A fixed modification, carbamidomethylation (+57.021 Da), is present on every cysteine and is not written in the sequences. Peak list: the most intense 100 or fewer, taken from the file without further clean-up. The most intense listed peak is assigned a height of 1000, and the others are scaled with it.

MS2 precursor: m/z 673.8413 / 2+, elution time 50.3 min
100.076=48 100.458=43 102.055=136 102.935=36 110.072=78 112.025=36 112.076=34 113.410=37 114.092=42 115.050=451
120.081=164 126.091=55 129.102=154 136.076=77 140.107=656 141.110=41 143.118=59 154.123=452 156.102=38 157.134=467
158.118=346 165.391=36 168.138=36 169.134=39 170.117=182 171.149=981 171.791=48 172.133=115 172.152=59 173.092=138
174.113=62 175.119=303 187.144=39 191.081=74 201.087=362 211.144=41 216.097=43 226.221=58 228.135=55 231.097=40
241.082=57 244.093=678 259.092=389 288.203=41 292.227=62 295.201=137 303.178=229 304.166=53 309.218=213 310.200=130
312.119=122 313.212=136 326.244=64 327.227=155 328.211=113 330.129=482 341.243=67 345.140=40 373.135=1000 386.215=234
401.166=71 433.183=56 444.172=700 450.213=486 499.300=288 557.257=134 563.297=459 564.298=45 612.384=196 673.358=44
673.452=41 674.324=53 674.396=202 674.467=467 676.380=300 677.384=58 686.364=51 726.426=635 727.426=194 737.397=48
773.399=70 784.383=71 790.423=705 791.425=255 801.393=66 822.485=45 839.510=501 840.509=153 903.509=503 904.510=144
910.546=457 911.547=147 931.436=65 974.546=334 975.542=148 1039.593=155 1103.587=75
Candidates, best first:
* (carb)-AEEALNLLM(ox)QR (confidence 90%)
Modified residues: carbamylation on the N-terminus and oxidation on M9 | Matched intensity: 58% | Bond coverage: 10 of 10 | Protein: CD109 antigen (Cd109, Q8R422) | Location: 1106-1116
Assigned peaks: b3 at 373.14 | y6 at 790.42 | b4 at 444.17 | b2 at 244.09 | y6-CH4SO at 726.43 | y7 at 903.51 | y7-CH4SO at 839.51 | y3 at 450.21 | internal EEA at 330.13 | y4 at 563.30 | y8-CH4SO at 910.55 | b1 at 115.05 | y8 at 974.55 | y1 at 175.12 | y5 at 676.38 | y4-CH4SO at 499.30 | y6 iso1 at 791.43 | y3-CH4SO at 386.22 | y2 at 303.18 | y5-CH4SO at 612.38 | y6-CH4SO iso1 at 727.43 | y9-CH4SO at 1039.59 | y7-CH4SO iso1 at 840.51 | y8 iso1 at 975.54 | y8-CH4SO iso1 at 911.55 | y7 iso1 at 904.51 | immonium E at 102.06 | b5 at 557.26 | internal EEA-H2O at 312.12 | y9 at 1103.59 | b7 at 784.38 | y6-NH3 at 773.40 | y5 iso1 at 677.38 | y3-NH3 at 433.18 | y4 iso1 at 564.30 | a2 at 216.10 | a3 at 345.14

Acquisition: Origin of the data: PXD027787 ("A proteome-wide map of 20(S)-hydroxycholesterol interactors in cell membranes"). The sample was prepared from Mus musculus. The protease used was trypsin. Fragmentation by HCD.